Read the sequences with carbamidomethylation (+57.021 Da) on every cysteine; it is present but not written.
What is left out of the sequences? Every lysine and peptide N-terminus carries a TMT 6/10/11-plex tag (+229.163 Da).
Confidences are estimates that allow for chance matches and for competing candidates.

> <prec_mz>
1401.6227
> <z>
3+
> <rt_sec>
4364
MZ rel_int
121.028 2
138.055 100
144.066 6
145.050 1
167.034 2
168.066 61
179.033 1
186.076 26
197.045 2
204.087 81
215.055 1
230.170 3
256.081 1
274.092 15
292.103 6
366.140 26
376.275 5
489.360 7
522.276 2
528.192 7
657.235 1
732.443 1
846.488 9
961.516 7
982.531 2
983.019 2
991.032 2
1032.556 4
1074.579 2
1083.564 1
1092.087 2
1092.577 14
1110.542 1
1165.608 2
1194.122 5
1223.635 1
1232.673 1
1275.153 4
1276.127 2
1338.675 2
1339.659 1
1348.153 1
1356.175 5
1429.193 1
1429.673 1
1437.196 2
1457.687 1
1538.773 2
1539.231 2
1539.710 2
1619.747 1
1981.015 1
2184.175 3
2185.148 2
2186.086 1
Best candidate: no peptide assigned

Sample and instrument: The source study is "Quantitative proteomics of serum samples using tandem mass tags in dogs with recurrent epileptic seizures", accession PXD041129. The biological material was derived from Canis lupus. Conditions of this sample: material: serum. For digestion, trypsin was used. The mass spectrometer was Q Exactive.